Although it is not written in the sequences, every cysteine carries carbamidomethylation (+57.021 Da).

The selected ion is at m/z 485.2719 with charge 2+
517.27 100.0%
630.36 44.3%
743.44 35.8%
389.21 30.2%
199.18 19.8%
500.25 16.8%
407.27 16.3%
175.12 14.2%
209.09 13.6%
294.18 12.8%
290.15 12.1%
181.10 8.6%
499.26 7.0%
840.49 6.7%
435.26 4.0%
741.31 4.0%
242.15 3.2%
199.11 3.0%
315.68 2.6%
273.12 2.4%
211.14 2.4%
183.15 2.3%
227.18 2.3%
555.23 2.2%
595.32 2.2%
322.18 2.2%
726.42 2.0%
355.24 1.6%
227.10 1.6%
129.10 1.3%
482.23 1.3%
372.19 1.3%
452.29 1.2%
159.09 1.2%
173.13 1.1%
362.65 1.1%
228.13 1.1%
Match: EPLIQVDR 99%
Chemical formula: C42H72N12O14
Monoisotopic mass: 968.5291 Da
Precursor error: +0.2 ppm
Bond coverage: 7 of 7
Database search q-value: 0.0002
Ion assignments:
- y1, 175.12
- internal PL-CO, 183.15
- a2, 199.11
- internal LI-CO, 199.18
- b2-H2O, 209.09
- internal PL, 211.14
- b2, 227.10
- internal LI, 227.18
- internal QV, 228.13
- internal IQ, 242.15
- y2-NH3, 273.12
- y2, 290.15
- y5++, 315.68
- b3-H2O, 322.18
- internal LIQ, 355.24
- y3-NH3, 372.19
- y3, 389.21
- b4-H2O, 435.26
- internal PLIQ, 452.29
- y4-H2O, 499.26
- y4-NH3, 500.25
- y4, 517.27
- y5, 630.36
- y6-NH3, 726.42
- y6, 743.44
- y7, 840.49

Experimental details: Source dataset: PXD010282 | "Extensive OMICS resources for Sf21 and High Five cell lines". The study covers Spodoptera frugiperda and Trichoplusia ni. Sample conditions: strain: High Five; material: cells; extract: tryptic peptides, high pH reversed-phase prefractionated; method: MaxQuant Andromeda peak list, HCD FTMS. Digestion: trypsin. Processing: isotope clusters collapsed and converted to charge 1; other peaks left as measured.